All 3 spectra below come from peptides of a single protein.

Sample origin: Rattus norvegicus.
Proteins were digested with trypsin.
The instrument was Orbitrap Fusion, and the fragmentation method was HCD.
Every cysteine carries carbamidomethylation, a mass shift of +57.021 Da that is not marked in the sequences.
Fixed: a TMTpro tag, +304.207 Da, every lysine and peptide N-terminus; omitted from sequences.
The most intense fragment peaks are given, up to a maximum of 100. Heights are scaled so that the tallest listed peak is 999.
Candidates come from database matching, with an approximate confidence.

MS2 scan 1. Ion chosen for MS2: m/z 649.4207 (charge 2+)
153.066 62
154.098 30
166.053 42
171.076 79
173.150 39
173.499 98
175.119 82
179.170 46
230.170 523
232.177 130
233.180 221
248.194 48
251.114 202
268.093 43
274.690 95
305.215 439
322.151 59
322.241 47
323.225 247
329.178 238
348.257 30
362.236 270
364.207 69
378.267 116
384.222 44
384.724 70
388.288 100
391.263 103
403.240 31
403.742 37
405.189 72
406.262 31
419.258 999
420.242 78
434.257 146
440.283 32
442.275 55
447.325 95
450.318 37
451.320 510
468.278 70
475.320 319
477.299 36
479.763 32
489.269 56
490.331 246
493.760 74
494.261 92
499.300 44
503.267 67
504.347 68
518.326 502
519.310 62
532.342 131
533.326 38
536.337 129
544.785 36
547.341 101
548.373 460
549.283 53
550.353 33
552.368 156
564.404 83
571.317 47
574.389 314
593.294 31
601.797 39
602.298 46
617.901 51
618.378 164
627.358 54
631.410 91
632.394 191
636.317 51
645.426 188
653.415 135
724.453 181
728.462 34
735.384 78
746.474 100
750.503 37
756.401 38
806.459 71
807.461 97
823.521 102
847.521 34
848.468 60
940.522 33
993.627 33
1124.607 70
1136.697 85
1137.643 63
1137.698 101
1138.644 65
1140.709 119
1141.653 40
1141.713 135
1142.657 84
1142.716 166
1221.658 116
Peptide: GIVATTK 99%
Interpreted peaks: 305.215 intact tag; 362.236 b1; 447.325 a2; 451.320 y1; 475.320 b2; 552.368 y2; 574.389 b3; 645.426 b4; 653.415 y3; 724.453 y4; 728.462 b5-H2O; 746.474 b5; 823.521 y5; 847.521 b6

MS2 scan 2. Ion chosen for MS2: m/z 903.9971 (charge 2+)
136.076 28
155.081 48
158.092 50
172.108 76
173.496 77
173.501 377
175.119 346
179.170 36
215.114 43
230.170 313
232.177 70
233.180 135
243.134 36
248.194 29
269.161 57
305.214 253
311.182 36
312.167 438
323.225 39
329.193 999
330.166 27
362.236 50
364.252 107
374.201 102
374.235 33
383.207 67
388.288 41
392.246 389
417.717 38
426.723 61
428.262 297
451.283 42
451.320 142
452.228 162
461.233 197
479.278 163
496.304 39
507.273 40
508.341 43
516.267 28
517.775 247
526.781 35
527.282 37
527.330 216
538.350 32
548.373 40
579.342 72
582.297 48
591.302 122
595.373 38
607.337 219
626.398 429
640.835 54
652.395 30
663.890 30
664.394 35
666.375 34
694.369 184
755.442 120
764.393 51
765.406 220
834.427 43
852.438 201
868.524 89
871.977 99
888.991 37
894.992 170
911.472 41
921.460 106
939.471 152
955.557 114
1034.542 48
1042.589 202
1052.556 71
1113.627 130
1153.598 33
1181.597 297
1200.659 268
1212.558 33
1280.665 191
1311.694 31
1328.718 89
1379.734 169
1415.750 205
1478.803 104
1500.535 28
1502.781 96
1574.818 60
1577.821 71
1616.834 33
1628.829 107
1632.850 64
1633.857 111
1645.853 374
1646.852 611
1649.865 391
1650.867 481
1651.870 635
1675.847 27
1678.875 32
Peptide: SSQSASSLEVVVPGR 99%
Interpreted peaks: 155.081 int(PG); 158.092 y1-NH3; 175.119 y1; 215.114 y2-NH3; 243.134 int(LE); 305.214 intact tag; 311.182 y3-H2O; 312.167 y3-NH3; 329.193 y3; 330.166 int(SLE); 364.252 a1; 392.246 b1; 428.262 y4; 451.283 a2; 479.278 b2; 527.330 y5; 579.342 a3; 607.337 b3; 626.398 y6; 666.375 a4; 694.369 b4; 755.442 y7; 765.406 b5; 834.427 b6-H2O; 852.438 b6; 868.524 y8; 894.992 parent-H2O(2+); 911.472 a7; 921.460 b7-H2O; 939.471 b7; 955.557 y9; 1034.542 b8-H2O; 1042.589 y10; 1052.556 b8; 1113.627 y11; 1153.598 a9; 1181.597 b9; 1200.659 y12; 1280.665 b10; 1311.694 y13-NH3; 1328.718 y13; 1379.734 b11; 1415.750 y14; 1478.803 b12

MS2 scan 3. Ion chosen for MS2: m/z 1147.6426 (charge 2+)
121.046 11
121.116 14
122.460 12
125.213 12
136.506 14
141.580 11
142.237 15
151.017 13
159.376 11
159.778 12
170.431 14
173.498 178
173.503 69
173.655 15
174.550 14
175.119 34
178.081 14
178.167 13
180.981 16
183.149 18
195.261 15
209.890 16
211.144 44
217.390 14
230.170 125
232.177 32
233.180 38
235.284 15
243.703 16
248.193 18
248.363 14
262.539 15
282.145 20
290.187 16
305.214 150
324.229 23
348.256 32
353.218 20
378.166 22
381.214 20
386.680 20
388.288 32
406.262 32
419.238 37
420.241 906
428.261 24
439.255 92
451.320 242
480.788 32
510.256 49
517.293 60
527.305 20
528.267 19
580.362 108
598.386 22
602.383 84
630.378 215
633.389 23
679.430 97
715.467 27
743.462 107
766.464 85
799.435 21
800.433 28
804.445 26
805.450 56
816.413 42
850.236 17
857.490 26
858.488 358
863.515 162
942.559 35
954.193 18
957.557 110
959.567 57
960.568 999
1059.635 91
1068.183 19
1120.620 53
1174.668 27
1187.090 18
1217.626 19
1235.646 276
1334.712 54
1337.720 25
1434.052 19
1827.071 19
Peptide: DPLLDVYDVPPSVEK 99%
Interpreted peaks: 183.149 int(PL-CO); 211.144 int(PL); 282.145 int(PPS); 305.214 intact tag; 324.229 int(PLL); 378.166 int(DVY); 381.214 int(VPPS); 420.241 b1; 439.255 int(PLLD); 451.320 y1; 510.256 int(PPSVE); 517.293 b2; 580.362 y2; 602.383 a3; 630.378 b3; 679.430 y3; 715.467 a4; 743.462 b4; 766.464 y4; 858.488 b5; 863.515 y5; 942.559 y6-H2O; 957.557 b6; 960.568 y6; 1059.635 y7; 1120.620 b7; 1174.668 y8; 1217.626 b8-H2O; 1235.646 b8; 1334.712 b9; 1337.720 y9

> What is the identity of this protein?
Breast cancer anti-estrogen resistance protein 1 (Bcar1, Q63767).

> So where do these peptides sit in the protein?
DPLLDVYDVPPSVEK (379-393), SSQSASSLEVVVPGR (535-549), GIVATTK (923-929).

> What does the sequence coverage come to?
Residues covered: 37; residues in the protein: 968; coverage: 4%.